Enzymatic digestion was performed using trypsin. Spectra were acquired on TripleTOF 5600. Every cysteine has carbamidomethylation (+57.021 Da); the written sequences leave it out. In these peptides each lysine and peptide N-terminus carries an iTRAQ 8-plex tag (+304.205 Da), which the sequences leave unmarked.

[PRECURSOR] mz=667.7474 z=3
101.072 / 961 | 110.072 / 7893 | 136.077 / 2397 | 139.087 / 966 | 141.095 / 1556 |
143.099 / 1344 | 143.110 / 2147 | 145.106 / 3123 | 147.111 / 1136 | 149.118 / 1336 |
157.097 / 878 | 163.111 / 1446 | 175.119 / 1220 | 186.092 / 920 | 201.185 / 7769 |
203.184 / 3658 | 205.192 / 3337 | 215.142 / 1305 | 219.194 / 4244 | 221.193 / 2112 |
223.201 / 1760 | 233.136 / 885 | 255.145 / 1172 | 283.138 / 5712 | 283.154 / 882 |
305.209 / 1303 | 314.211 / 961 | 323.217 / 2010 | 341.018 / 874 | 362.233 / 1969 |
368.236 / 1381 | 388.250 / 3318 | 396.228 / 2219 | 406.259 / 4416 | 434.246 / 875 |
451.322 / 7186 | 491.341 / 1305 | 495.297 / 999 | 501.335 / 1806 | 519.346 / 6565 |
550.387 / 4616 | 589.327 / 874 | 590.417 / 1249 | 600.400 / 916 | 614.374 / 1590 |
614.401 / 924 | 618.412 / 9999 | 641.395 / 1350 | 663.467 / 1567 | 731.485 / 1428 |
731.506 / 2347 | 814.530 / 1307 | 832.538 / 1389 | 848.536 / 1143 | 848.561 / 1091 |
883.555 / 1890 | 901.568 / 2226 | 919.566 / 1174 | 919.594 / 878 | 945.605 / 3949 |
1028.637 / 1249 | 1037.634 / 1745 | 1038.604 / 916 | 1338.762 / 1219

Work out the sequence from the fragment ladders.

With m/z 667.7474 and charge 3+, the precursor has a neutral mass of 2000.220 Da.

With water plus a proton (19.018) as the starting point, the y ladder from the C-terminus reads:
y1 451.322: +432.304 = K(+304.21)
y2 550.387: +99.065 = V
y3 663.467: +113.080 = L/I
y5 848.561: +185.094 = a gap consistent with A + N, or G + Q
y6 945.605: +97.044 = P
Final y -> MH+: 1055.62 = a gap that this step does not resolve

We read the b series from the N-terminus, starting from a proton (1.007):
b1 406.259: +405.252 = T with the terminal +304.21
b2 519.346: +113.087 = L/I
b3 618.412: +99.066 = V
b4 731.506: +113.094 = L/I
b5 832.538: +101.032 = T
b6 919.566: +87.028 = S
b? 1338.762: +419.196 = a gap that this step does not resolve
Last b ion to whole peptide (MH+, less water): 644.46 = a gap that this step does not resolve

Between the cleavages of b 919.566 and y 945.605, by the precursor mass: 137.06 = H

Together the steps give TLVLTSHP[185.094]LVK, with each open stretch written as its mass. Leu and Ile weigh the same, so both are written L.

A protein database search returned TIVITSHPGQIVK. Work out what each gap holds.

The gap of 185.094 is GQ, calculated 185.080.
The peptide's calculated mass is 2000.224 Da.

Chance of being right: 0.99
Identified fragments: immonium Q at 101.072, immonium H at 110.072, int(PGQ) at 283.138, b1 at 406.259, y1 at 451.322, a2 at 491.341, b2-H2O at 501.335, b2 at 519.346, y2 at 550.387, a3 at 590.417, b3-H2O at 600.400, b3 at 618.412, y3 at 663.467, b4 at 731.506, b5-H2O at 814.530, b5 at 832.538, y5 at 848.561, b6-H2O at 901.568, b6 at 919.566, y6 at 945.605, b10 at 1338.762